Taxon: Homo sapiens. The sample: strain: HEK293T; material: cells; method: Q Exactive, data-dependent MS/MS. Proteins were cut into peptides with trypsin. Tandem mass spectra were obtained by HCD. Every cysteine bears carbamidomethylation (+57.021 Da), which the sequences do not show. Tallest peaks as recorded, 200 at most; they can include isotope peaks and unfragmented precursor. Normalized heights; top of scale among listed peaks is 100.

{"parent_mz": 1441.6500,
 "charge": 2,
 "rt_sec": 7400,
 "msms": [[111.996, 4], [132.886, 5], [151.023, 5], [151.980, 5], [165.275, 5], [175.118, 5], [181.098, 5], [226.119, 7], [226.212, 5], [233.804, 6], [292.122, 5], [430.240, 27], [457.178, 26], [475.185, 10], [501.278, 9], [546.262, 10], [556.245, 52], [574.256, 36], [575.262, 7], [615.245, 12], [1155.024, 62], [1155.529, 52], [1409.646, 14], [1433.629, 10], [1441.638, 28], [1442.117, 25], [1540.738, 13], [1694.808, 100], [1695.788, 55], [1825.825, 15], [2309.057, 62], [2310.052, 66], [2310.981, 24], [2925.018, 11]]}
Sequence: M[Oxidation]PETVPQEEMPGPPLNSESGEEAPTGR (high)
Mods: oxidation on M1 | Monoisotopic mass: 2881.2746 Da | Precursor mass error: +3.8 ppm | Intensity explained: 79% | Backbone bonds with an ion: 8 of 26 | Taxon: Homo sapiens
Annotation:
  175.12 y1
  181.10 b2-CH4SO
  226.12 PQ internal
  430.24 y4
  457.18 b4-H2O
  475.19 b4
  501.28 y5
  546.26 a5
  556.25 b5-H2O
  574.26 b5
  575.26 b5 iso1
  615.25 PQEEM internal
  1155.02 y22(2+)
  1155.53 y22(2+) iso1
  1409.65 precursor-CH4SO(2+)
  1441.64 precursor(2+)
  1540.74 y15
  1694.81 y17
  1825.83 y18
  2309.06 y22
  2310.05 y22 iso1